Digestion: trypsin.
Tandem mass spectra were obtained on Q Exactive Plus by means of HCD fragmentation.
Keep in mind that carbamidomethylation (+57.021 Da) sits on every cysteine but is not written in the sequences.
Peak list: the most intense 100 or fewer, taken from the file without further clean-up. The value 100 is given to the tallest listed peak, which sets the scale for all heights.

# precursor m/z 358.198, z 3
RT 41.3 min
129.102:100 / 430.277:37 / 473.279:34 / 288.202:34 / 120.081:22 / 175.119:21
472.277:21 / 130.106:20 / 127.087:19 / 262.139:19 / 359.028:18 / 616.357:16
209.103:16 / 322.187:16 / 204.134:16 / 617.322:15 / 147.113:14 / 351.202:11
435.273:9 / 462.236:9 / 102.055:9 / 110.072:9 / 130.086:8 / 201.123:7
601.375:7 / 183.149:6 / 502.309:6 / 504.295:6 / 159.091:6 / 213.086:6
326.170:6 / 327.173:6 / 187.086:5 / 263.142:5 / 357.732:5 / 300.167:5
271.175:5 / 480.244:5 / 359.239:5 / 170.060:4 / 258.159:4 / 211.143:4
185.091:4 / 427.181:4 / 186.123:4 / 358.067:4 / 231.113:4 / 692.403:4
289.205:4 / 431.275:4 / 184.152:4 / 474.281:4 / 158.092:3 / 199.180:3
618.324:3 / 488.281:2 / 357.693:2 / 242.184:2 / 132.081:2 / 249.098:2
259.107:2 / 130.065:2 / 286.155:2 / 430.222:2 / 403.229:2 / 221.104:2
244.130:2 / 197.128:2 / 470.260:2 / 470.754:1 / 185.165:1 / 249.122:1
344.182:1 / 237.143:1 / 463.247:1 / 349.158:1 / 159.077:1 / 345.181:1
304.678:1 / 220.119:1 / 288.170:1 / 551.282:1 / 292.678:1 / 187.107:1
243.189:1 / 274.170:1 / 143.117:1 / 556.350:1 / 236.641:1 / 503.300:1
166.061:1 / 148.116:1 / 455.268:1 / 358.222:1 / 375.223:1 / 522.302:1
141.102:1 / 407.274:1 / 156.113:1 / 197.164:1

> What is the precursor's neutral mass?
The value is 1071.572 Da, the product of (m/z − 1.00728) and 3.

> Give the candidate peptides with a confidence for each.
AHLLSAEFGK
Probability correct: 99%
Other candidates: n/a

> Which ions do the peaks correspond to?
| m/z | ion |
|---|---|
| 102.055 | Imm-E |
| 110.072 | Imm-H |
| 120.081 | Imm-F |
| 129.102 | y1-18 |
| 130.086 | y1-17 |
| 130.106 | y1-18 13C |
| 147.113 | y1 |
| 148.116 | y1 13C |
| 186.123 | y2-18 |
| 187.107 | y2-17 |
| 204.134 | y2 |
| 209.103 | b2 |
| 288.170 | b6-18(2+) |
| 322.187 | b3 |
| 351.202 | y3 |
| 407.274 | a4 |
| 435.273 | b4 |
| 462.236 | y4-18 |
| 480.244 | y4 |
| 504.295 | b5-18 |
| 522.302 | b5 |
| 551.282 | y5 |